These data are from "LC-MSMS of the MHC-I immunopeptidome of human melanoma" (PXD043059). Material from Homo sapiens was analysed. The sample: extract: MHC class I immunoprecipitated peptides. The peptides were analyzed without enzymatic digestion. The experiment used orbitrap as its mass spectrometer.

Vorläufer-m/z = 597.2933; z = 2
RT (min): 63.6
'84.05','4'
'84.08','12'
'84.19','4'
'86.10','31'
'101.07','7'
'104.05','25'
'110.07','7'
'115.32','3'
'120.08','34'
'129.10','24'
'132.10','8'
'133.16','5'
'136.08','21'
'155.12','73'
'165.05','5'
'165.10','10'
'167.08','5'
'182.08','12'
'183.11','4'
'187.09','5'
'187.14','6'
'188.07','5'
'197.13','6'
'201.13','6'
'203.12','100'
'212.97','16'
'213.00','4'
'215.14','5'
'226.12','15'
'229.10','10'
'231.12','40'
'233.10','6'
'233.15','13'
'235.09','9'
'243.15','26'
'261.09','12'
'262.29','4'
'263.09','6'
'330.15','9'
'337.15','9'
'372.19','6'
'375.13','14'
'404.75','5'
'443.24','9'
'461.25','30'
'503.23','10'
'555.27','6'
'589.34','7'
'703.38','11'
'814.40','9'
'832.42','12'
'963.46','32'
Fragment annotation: 132.10: y1 +L, 233.15: y2 +T, 461.25: y4 +PM, 589.34: y5 +K, 703.38: y6 +N, 832.42: y7 +E, 963.46: y8 +M, 231.12: b2 +VM, 215.14: y2-H2O, 443.24: y4-H2O, 203.12: a2, 229.10: internal PM, 233.10: internal MT, 243.15: internal NK, 261.09: internal ME, 330.15: internal PMT, 372.19: internal ENK, 375.13: internal MEN, 503.23: internal MENK, 84.05: immonium E-H2O, 84.08: immonium K-NH3, 86.10: immonium L/I, 104.05: immonium M
Candidate peptides:
1. VMMENKPMTL (confident, 99%)
Formula: C50H88N12O15S3 | Precursor error: +5.5 ppm | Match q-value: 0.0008 | From protein: Scavenger receptor class B member 1 (SCARB1, Q8WTV0) | Position in protein: 146-155 | Order taken from the database: V1-M2, P7-M8